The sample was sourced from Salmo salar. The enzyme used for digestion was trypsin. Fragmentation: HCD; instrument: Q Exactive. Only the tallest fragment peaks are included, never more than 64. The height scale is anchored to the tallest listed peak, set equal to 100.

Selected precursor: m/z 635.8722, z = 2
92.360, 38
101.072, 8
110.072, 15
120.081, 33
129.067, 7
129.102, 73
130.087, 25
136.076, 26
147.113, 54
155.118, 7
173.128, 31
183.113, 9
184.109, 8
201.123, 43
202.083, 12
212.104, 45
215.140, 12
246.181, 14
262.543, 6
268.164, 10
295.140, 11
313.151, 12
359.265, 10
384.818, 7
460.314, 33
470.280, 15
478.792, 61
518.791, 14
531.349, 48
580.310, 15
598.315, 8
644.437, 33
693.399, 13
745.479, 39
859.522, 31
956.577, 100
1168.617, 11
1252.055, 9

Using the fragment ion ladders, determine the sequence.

The precursor m/z of 635.8722 at charge 2+ translates to a neutral mass of 1269.730 Da.

The y series is read from the C-terminus and starts from water plus a proton (19.018):
y1 147.113: +128.095 = K
y2 246.181: +99.068 = V
y3 359.265: +113.084 = L/I
y4 460.314: +101.049 = T
y5 531.349: +71.035 = A
y6 644.437: +113.088 = L/I
y7 745.479: +101.042 = T
y8 859.522: +114.043 = N
y9 956.577: +97.055 = P
MH+ exceeds the last y ion by 314.16, corresponding to a gap consistent with K + W

Sequence with mass gaps: (314.16 Da)PNTLATLVK. I and L are not distinguished.

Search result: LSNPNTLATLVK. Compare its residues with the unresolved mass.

LSN accounts for the 314.16 gap (calc. 314.159).
Peptide mass: 1269.729 Da (calculated).

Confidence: 99%
Peak labels: y1-H2O = 129.102 | y1-NH3 = 130.087 | y1 = 147.113 | a2 = 173.128 | b2-H2O = 183.113 | internal NP-CO = 184.109 | b2 = 201.123 | internal SN = 202.083 | internal NP = 212.104 | internal TL = 215.140 | y2 = 246.181 | internal PNT-H2O = 295.140 | internal PNT = 313.151 | y3 = 359.265 | y4 = 460.314 | y9-NH3^2+ = 470.280 | y9^2+ = 478.792 | y5 = 531.349 | y6 = 644.437 | y7 = 745.479 | y8 = 859.522 | y9 = 956.577